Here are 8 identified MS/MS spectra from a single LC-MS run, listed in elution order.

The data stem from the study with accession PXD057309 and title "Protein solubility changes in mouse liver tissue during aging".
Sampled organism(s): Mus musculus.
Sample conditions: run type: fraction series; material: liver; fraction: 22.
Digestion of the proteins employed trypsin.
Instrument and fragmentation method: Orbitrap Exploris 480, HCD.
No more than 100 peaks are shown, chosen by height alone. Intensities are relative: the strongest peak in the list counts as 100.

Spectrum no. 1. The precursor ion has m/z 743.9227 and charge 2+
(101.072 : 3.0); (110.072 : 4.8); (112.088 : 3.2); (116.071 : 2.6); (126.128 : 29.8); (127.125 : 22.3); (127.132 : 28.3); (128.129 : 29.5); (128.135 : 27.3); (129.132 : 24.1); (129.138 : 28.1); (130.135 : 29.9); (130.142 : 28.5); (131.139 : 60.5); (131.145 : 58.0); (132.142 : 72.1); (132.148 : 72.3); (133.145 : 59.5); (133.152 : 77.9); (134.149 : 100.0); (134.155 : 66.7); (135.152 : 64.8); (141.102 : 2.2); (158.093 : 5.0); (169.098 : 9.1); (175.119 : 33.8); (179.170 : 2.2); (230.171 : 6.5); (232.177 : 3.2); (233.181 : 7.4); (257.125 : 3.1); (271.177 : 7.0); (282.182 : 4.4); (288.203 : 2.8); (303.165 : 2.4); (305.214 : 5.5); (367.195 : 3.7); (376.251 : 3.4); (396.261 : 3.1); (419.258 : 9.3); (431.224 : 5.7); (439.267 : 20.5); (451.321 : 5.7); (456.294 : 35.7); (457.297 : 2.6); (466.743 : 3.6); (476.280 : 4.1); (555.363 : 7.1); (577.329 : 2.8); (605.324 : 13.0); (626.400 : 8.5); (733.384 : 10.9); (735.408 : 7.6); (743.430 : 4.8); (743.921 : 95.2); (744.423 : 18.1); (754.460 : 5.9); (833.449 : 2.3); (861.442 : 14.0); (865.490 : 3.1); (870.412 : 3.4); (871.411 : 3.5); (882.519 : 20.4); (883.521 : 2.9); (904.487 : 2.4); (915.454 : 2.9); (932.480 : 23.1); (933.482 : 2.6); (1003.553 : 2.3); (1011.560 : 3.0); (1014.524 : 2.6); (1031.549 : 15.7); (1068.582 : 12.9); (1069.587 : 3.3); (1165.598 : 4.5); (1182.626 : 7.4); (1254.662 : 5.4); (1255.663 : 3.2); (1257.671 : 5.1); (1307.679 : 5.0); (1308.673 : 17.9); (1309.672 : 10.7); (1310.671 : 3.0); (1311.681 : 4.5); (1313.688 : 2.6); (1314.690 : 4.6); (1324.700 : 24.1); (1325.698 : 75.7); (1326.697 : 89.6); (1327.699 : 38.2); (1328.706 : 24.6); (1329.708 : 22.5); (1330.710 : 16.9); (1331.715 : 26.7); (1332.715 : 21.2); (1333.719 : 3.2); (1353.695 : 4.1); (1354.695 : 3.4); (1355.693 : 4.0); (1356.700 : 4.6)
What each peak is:
175.119	y1 +R
288.203	y2 +L
456.294	y4 +PA
555.363	y5 +V
626.400	y6 +A
754.460	y7 +Q
882.519	y8 +Q
1011.560	y9 +E
1068.582	y10 +G
419.258	b1 +(tmtpro)-N
476.280	b2 +G
605.324	b3 +E
733.384	b4 +Q
861.442	b5 +Q
932.480	b6 +A
1031.549	b7 +V
158.093	y1-17
271.177	y2-17
439.267	y4-17
865.490	y8-17
915.454	b6-17
1014.524	b7-17
577.329	a3
833.449	a5
904.487	a6
1003.553	a7
735.408	p-17^2
743.921	p^2
141.102	int. PA-28
169.098	int. PA
257.125	int. QQ
282.182	int. PAL
101.072	imm(Q)
112.088	imm(R-17)
305.214	intact tag
126.128	reporter
127.125	reporter
127.132	reporter
128.129	reporter
128.135	reporter
129.132	reporter
129.138	reporter
130.135	reporter
130.142	reporter
131.139	reporter
131.145	reporter
132.142	reporter
132.148	reporter
133.145	reporter
133.152	reporter
134.149	reporter
134.155	reporter
135.152	reporter
457.297	y4+i
744.423	p^2+i
883.521	y8+i
933.482	b6+i
1069.587	y10+i
Peptide: (tmtpro)-NGEQQAVPALR (prob. 99%)
Observed mass: 1485.831 Da

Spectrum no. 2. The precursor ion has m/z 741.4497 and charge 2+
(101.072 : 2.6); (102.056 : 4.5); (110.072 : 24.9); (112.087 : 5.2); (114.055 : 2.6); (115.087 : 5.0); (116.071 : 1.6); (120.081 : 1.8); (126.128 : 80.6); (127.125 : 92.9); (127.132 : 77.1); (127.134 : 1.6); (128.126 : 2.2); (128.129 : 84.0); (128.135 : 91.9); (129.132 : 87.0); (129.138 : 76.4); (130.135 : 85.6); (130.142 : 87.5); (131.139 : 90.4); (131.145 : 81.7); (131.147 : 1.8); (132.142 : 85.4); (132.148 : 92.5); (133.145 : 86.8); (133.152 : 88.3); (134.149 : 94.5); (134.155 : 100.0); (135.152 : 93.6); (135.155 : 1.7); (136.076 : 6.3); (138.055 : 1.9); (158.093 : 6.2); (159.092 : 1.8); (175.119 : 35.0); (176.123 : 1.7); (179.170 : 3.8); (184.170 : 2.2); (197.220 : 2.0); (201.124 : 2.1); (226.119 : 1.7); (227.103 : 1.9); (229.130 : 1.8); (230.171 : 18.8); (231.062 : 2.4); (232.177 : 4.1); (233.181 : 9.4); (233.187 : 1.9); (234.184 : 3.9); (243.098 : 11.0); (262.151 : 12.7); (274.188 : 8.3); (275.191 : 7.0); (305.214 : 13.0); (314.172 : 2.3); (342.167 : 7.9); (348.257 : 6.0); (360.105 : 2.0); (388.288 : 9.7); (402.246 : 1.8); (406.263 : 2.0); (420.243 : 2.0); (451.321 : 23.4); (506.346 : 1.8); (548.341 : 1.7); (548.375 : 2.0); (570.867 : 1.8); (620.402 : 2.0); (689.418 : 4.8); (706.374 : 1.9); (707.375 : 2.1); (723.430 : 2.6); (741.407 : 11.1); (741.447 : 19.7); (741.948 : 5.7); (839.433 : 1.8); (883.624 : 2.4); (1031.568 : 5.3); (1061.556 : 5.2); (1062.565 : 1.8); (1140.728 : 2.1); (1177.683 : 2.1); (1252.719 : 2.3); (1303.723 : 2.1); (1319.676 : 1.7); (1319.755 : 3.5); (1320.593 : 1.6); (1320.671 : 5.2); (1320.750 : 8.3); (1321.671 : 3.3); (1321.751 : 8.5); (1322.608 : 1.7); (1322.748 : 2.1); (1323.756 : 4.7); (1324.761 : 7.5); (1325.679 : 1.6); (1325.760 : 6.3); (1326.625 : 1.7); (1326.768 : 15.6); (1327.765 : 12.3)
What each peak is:
451.321	y1 +K(tmtpro)
883.624	y2 +K(tmtpro)
1140.728	y4 +EQ
570.867	y4^2
620.402	y5^2 +V
114.055	b1 +(ac)-A
243.098	b2 +E
342.167	b3 +V
1031.568	b6 +EQK(tmtpro)
314.172	a3
741.447	p^2
101.072	imm(Q)
102.056	imm(E)
305.214	intact tag
126.128	reporter
127.125	reporter
127.132	reporter
127.134	reporter
128.126	reporter
128.129	reporter
128.135	reporter
129.132	reporter
129.138	reporter
130.135	reporter
130.142	reporter
131.139	reporter
131.145	reporter
131.147	reporter
132.142	reporter
132.148	reporter
133.145	reporter
133.152	reporter
134.149	reporter
134.155	reporter
135.152	reporter
135.155	reporter
741.948	p^2+i
Peptide: (ac)-AEVEQK(tmtpro)K(tmtpro) (prob. 99%)
Observed mass: 1480.885 Da

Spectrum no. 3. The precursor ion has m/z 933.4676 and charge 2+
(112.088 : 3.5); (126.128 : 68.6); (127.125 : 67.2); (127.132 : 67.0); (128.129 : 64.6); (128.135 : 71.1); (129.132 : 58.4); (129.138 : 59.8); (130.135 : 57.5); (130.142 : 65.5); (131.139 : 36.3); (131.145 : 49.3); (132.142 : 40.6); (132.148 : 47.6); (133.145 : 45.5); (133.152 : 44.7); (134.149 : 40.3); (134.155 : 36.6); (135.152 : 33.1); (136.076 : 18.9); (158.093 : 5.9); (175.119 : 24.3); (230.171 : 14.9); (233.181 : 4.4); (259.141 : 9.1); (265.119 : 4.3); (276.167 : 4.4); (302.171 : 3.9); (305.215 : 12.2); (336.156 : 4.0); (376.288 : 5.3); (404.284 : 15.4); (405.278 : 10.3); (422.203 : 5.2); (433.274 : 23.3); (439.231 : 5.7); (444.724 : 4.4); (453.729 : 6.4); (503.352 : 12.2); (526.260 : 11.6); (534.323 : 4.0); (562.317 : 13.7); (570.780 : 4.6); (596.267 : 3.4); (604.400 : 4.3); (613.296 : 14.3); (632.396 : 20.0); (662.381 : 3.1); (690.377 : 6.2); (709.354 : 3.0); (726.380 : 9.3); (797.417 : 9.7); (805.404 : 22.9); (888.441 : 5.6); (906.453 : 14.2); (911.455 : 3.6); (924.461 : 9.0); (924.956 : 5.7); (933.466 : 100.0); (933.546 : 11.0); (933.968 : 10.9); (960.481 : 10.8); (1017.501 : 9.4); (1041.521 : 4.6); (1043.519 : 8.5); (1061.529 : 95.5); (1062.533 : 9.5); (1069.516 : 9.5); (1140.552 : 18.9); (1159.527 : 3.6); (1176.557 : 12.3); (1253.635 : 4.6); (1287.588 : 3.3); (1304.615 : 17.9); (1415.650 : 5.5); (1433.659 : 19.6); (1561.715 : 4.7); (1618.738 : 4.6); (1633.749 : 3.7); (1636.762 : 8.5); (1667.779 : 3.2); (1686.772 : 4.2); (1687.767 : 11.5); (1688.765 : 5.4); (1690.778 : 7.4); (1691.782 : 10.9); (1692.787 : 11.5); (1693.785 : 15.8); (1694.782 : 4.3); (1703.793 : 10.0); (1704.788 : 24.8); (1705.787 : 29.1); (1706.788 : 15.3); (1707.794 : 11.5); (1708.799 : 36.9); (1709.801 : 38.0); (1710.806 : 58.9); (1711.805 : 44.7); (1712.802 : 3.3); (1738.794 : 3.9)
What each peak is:
175.119	y1 +R
276.167	y2 +T
439.231	y3 +Y
526.260	y4 +S
613.296	y5 +S
726.380	y6 +L
797.417	y7 +A
960.481	y8 +Y
1061.529	y9 +T
1176.557	y10 +D
1304.615	y11 +Q
1433.659	y12 +E
433.274	b1 +(tmtpro)-Q
562.317	b2 +E
690.377	b3 +Q
805.404	b4 +D
906.453	b5 +T
1069.516	b6 +Y
1140.552	b7 +A
1253.635	b8 +L
158.093	y1-17
259.141	y2-17
422.203	y3-17
596.267	y5-17
709.354	y6-17
1043.519	y9-18
1159.527	y10-17
1287.588	y11-17
1415.650	y12-18
888.441	b5-18
405.278	a1
534.323	a2
662.381	a3
1041.521	a6
924.461	p-18^2
933.466	p^2
265.119	int. TY
336.156	int. TYA
112.088	imm(R-17)
136.076	imm(Y)
305.215	intact tag
126.128	reporter
127.125	reporter
127.132	reporter
128.129	reporter
128.135	reporter
129.132	reporter
129.138	reporter
130.135	reporter
130.142	reporter
131.139	reporter
131.145	reporter
132.142	reporter
132.148	reporter
133.145	reporter
133.152	reporter
134.149	reporter
134.155	reporter
135.152	reporter
924.956	p-18^2+i
933.968	p^2+i
1062.533	y9+i
Peptide: (tmtpro)-QEQDTYALSSYTR (prob. 99%)
Observed mass: 1864.921 Da

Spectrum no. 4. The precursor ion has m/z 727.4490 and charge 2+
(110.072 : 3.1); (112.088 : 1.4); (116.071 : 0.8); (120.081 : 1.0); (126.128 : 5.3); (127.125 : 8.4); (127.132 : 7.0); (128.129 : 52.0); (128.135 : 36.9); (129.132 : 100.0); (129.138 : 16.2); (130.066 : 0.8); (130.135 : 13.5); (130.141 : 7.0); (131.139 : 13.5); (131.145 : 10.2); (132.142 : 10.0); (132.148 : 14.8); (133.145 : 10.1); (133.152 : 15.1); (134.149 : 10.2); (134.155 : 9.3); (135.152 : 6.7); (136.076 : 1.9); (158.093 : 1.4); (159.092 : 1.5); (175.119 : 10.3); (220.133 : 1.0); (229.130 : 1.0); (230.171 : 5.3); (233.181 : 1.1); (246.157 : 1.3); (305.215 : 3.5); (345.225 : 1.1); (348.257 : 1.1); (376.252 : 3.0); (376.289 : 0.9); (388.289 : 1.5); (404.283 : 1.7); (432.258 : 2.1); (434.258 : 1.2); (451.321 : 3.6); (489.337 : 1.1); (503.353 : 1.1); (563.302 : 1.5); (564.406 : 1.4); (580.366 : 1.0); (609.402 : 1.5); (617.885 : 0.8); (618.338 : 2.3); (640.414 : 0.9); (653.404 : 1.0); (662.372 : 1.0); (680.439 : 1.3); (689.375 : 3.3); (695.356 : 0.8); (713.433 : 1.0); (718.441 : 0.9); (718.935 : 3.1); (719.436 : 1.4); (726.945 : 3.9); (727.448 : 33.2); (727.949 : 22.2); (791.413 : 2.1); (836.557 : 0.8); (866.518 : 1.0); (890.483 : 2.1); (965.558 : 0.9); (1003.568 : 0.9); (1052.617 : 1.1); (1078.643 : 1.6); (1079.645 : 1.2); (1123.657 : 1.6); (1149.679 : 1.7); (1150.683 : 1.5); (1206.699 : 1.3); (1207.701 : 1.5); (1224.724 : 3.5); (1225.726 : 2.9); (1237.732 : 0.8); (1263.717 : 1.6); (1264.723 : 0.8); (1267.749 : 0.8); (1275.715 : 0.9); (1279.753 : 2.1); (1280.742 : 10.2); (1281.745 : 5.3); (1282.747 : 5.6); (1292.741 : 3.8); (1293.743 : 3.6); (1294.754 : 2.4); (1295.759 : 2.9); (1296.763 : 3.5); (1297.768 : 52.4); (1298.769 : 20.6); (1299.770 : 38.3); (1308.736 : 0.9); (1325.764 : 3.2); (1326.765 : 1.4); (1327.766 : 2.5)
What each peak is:
451.321	y1 +K(tmtpro)
564.406	y2 +L
434.258	b1 +(tmtpro)-E
563.302	b2 +E
662.372	b3 +V
791.413	b4 +E
890.483	b5 +V
1003.568	b6 +L
718.441	p-18^2
718.935	p-17^2
727.448	p^2
305.215	intact tag
126.128	reporter
127.125	reporter
127.132	reporter
128.129	reporter
128.135	reporter
129.132	reporter
129.138	reporter
130.135	reporter
130.141	reporter
131.139	reporter
131.145	reporter
132.142	reporter
132.148	reporter
133.145	reporter
133.152	reporter
134.149	reporter
134.155	reporter
135.152	reporter
719.436	p-17^2+i
727.949	p^2+i
Peptide: (tmtpro)-EEVEVLK(tmtpro) (prob. 90%)
Observed mass: 1452.883 Da

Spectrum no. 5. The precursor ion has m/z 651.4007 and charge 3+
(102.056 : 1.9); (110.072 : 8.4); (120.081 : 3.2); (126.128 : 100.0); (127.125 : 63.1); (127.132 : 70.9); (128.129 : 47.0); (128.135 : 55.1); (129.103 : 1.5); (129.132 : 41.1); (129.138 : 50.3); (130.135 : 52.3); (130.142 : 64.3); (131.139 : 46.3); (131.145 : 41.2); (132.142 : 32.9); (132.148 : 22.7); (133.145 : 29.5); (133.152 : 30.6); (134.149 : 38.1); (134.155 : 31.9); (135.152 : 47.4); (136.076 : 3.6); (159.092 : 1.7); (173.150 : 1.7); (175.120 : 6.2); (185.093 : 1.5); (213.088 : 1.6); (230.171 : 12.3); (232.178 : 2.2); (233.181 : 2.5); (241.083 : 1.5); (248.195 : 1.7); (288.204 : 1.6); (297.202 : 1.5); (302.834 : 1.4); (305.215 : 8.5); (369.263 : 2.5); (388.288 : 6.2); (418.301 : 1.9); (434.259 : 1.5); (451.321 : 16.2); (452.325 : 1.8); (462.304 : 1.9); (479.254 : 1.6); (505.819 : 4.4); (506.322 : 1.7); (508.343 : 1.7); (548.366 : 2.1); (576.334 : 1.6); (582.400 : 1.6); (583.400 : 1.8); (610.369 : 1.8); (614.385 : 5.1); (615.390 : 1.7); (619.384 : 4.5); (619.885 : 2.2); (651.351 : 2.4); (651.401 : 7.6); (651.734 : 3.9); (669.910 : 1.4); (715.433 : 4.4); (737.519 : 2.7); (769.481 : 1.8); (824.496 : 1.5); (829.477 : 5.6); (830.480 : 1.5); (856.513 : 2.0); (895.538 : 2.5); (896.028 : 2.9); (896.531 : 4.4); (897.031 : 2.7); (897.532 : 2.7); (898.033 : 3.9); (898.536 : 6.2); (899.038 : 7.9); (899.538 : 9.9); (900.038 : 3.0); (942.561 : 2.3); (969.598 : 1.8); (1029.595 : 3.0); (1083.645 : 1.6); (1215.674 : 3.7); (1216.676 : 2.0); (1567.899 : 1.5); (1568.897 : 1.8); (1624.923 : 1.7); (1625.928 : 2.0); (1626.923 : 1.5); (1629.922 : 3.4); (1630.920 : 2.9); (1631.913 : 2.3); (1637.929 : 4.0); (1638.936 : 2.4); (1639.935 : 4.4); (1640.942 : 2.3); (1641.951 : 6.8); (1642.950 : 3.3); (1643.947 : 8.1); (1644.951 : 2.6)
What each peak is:
451.321	y1 +K(tmtpro)
614.385	y2 +Y
715.433	y3 +T
829.477	y4 +N
942.561	y5 +L
1029.595	y6 +S
1215.674	y7 +W
737.519	b1 +(tmtpro)-K(tmtpro)
369.263	b1^2
462.304	b2^2 +W
505.819	b3^2 +S
619.384	b5^2 +LN
669.910	b6^2 +T
651.401	p^3
136.076	imm(Y)
159.092	imm(W)
305.215	intact tag
126.128	reporter
127.125	reporter
127.132	reporter
128.129	reporter
128.135	reporter
129.132	reporter
129.138	reporter
130.135	reporter
130.142	reporter
131.139	reporter
131.145	reporter
132.142	reporter
132.148	reporter
133.145	reporter
133.152	reporter
134.149	reporter
134.155	reporter
135.152	reporter
452.325	y1+i
506.322	b3^2+i
615.390	y2+i
619.885	b5^2+i
651.734	p^3+i
830.480	y4+i
1216.676	y7+i
Peptide: (tmtpro)-K(tmtpro)WSLNTYK(tmtpro) (prob. 99%)
Observed mass: 1951.180 Da

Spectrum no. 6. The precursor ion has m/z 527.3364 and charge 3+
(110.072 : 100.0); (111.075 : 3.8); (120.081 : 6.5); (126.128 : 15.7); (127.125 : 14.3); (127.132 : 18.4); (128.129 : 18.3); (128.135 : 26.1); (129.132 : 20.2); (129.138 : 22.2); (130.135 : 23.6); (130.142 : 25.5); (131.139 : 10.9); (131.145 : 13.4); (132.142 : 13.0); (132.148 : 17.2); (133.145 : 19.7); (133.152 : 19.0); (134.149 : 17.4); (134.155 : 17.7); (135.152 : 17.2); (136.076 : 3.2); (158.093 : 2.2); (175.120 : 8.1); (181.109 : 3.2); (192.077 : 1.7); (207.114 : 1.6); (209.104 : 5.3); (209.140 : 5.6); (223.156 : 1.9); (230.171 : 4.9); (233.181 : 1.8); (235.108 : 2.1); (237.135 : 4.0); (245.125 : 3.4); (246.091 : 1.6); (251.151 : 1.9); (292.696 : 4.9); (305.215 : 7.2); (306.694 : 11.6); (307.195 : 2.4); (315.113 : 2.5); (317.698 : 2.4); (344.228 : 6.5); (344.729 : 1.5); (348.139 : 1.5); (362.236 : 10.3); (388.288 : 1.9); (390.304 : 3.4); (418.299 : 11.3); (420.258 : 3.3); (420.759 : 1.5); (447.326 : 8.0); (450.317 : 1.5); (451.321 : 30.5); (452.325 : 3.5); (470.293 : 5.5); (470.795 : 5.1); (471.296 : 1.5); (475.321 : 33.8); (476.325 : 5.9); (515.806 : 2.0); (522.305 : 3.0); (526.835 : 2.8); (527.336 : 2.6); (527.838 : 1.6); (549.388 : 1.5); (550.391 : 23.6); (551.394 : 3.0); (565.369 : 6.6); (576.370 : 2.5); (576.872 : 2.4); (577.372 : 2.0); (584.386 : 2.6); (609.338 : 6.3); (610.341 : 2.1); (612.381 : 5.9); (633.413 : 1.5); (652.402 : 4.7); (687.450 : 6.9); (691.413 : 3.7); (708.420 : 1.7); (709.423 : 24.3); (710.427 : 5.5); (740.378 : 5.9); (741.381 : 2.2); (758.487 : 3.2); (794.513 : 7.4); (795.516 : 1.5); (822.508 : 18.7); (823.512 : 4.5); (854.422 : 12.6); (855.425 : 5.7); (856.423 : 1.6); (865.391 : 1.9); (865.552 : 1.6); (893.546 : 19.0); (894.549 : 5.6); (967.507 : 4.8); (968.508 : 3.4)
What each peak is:
451.321	y1 +K(tmtpro)
550.391	y2 +V
687.450	y3 +H
344.228	y3^2
758.487	y4 +A
418.299	b1 +(tmtpro)-L
565.369	b2 +F
652.402	b3 +S
709.423	b4 +G
822.508	b5 +L
893.546	b6 +A
515.806	b7^2 +H
691.413	b4-18
390.304	a1
794.513	a5
865.552	a6
527.336	p^3
181.109	int. AH-28
207.114	int. FS-28
209.104	int. AH
209.140	int. HV-28
235.108	int. FS
237.135	int. HV
110.072	imm(H)
120.081	imm(F)
305.215	intact tag
126.128	reporter
127.125	reporter
127.132	reporter
128.129	reporter
128.135	reporter
129.132	reporter
129.138	reporter
130.135	reporter
130.142	reporter
131.139	reporter
131.145	reporter
132.142	reporter
132.148	reporter
133.145	reporter
133.152	reporter
134.149	reporter
134.155	reporter
135.152	reporter
111.075	imm(H)+i
344.729	y3^2+i
452.325	y1+i
551.394	y2+i
710.427	b4+i
795.516	a5+i
823.512	b5+i
894.549	b6+i
Peptide: (tmtpro)-LFSGLAHVK(tmtpro) (prob. 99%)
Observed mass: 1578.987 Da

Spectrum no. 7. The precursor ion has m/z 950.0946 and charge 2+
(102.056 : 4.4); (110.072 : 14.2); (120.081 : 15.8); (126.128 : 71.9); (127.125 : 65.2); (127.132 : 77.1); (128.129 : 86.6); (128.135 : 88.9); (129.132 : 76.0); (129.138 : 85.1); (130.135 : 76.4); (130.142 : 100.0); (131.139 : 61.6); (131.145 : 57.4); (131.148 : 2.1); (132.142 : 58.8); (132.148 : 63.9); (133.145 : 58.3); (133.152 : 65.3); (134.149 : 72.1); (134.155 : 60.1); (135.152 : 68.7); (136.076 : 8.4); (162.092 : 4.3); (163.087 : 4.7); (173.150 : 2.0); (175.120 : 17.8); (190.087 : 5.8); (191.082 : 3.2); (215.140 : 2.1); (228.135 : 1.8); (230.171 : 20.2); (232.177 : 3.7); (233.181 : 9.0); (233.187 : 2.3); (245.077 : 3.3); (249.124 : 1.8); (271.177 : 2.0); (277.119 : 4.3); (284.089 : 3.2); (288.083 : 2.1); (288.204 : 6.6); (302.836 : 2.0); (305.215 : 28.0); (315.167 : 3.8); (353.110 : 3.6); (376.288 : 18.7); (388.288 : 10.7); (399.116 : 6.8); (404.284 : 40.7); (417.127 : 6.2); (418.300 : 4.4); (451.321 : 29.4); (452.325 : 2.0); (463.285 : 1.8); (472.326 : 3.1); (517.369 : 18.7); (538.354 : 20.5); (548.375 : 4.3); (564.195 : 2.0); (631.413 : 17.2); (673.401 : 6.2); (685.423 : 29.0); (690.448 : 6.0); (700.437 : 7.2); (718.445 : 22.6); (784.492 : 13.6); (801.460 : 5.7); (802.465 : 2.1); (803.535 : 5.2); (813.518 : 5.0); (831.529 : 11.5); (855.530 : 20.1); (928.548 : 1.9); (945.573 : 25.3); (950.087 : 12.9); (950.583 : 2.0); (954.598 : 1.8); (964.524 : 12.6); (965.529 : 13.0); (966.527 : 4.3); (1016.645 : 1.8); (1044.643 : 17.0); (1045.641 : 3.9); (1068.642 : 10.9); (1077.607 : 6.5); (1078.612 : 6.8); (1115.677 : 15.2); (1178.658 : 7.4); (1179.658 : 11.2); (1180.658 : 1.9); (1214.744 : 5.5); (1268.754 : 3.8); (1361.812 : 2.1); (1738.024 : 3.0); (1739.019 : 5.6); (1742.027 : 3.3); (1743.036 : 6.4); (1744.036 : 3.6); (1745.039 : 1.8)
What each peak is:
451.321	y1 +K(tmtpro)
538.354	y2 +S
685.423	y3 +F
784.492	y4 +V
855.530	y5 +A
954.598	y6 +V
1068.642	y7 +N
1268.754	y9 +SI
404.284	b1 +(tmtpro)-V
517.369	b2 +L
631.413	b3 +N
718.445	b4 +S
831.529	b5 +I
945.573	b6 +N
1044.643	b7 +V
1115.677	b8 +A
1214.744	b9 +V
1361.812	b10 +F
700.437	b4-18
813.518	b5-18
928.548	b6-17
376.288	a1
690.448	a4
803.535	a5
1016.645	a7
950.087	p^2
228.135	int. LN
315.167	int. LNS
120.081	imm(F)
305.215	intact tag
126.128	reporter
127.125	reporter
127.132	reporter
128.129	reporter
128.135	reporter
129.132	reporter
129.138	reporter
130.135	reporter
130.142	reporter
131.139	reporter
131.145	reporter
131.148	reporter
132.142	reporter
132.148	reporter
133.145	reporter
133.152	reporter
134.149	reporter
134.155	reporter
135.152	reporter
452.325	y1+i
950.583	p^2+i
1045.641	b7+i
Peptide: (tmtpro)-VLNSINVAVFSK(tmtpro) (prob. 90%)
Observed mass: 1898.175 Da

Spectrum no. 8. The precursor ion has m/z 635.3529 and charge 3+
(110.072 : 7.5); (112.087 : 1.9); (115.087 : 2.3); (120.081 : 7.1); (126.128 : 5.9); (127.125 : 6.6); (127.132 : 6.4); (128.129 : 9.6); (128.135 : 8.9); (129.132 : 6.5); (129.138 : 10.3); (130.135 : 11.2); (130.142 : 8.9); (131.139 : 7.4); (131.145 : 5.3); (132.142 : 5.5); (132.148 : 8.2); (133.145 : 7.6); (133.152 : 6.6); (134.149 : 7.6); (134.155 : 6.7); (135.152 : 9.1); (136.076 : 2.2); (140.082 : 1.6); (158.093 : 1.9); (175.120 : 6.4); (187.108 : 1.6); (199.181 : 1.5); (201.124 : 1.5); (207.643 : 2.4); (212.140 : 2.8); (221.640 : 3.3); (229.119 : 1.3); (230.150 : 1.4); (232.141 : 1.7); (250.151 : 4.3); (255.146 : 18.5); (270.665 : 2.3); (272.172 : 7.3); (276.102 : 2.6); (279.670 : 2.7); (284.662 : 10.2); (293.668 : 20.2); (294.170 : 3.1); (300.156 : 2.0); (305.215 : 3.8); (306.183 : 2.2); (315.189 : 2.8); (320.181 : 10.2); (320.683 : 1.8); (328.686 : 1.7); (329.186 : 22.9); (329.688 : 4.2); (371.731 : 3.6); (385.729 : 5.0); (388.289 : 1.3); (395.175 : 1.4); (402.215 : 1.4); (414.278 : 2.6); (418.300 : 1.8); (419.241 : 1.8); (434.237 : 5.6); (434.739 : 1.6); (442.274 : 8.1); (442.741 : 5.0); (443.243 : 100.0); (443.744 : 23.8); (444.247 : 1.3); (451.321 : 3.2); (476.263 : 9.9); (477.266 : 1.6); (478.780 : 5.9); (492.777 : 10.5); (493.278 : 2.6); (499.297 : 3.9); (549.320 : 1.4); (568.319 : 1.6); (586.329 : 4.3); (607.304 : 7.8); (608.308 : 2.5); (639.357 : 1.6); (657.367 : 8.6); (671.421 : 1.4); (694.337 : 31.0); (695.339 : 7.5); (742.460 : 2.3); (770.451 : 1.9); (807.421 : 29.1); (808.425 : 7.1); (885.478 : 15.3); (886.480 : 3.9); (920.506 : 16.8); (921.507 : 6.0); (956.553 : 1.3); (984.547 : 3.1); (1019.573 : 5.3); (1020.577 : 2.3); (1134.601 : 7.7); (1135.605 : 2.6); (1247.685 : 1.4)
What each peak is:
175.120	y1 +R
272.172	y2 +P
419.241	y3 +F
476.263	y4 +G
607.304	y5 +M
694.337	y6 +S
807.421	y7 +L
920.506	y8 +L
1019.573	y9 +V
1134.601	y10 +D
1247.685	y11 +L
442.274	b1 +(tmtpro)-H
221.640	b1^2
499.297	b2 +G
250.151	b2^2
586.329	b3 +S
293.668	b3^2
657.367	b4 +A
329.186	b4^2
770.451	b5 +L
385.729	b5^2
885.478	b6 +D
443.243	b6^2
984.547	b7 +V
492.777	b7^2
549.320	b8^2 +L
158.093	y1-17
255.146	y2-17
402.215	y3-17
568.319	b3-18
284.662	b3-18^2
639.357	b4-18
320.181	b4-18^2
434.237	b6-18^2
414.278	a1
742.460	a5
956.553	a7
201.124	int. LS
229.119	int. LD
276.102	int. SMG
300.156	int. ALD
110.072	imm(H)
112.087	imm(R-17)
120.081	imm(F)
305.215	intact tag
126.128	reporter
127.125	reporter
127.132	reporter
128.129	reporter
128.135	reporter
129.132	reporter
129.138	reporter
130.135	reporter
130.142	reporter
131.139	reporter
131.145	reporter
132.142	reporter
132.148	reporter
133.145	reporter
133.152	reporter
134.149	reporter
134.155	reporter
135.152	reporter
294.170	b3^2+i
320.683	b4-18^2+i
329.688	b4^2+i
434.739	b6-18^2+i
443.744	b6^2+i
444.247	b6^2+2i
477.266	y4+i
493.278	b7^2+i
608.308	y5+i
695.339	y6+i
808.425	y7+i
886.480	b6+i
921.507	y8+i
1020.577	y9+i
1135.605	y10+i
Peptide: (tmtpro)-HGSALDVLLSMGFPR (prob. 99%)
Observed mass: 1903.037 Da